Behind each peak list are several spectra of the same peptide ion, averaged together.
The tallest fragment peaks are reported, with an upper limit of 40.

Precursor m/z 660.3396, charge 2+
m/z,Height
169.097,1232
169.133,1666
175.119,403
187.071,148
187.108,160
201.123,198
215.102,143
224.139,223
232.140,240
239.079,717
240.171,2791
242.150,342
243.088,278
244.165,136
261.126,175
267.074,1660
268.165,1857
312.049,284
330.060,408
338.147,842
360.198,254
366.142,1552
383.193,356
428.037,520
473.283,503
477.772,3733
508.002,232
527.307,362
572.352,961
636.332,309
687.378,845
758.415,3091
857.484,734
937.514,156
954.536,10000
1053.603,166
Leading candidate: S[Phospho]VVPVADVLQGR
Certainty: 99%
Organism: Escherichia coli | Order taken from the database: S1-V2
Identified fragments: 169.097 is b2-H3PO4; 175.119 is y1; 187.071 is internal-AD; 187.108 is internal-DV-CO; 215.102 is internal-DV; 232.140 is y2; 239.079 is a2; 242.150 is internal-LQ; 267.074 is b2; 268.165 is b3-H3PO4; 338.147 is a3; 360.198 is y3; 366.142 is b3; 383.193 is internal-PVAD; 473.283 is y4; 477.772 is y9++; 527.307 is y10++; 572.352 is y5; 687.378 is y6; 758.415 is y7; 857.484 is y8; 937.514 is y9-NH3; 954.536 is y9; 1053.603 is y10

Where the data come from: Taxon: Escherichia coli. The experiment used HCD for fragmentation.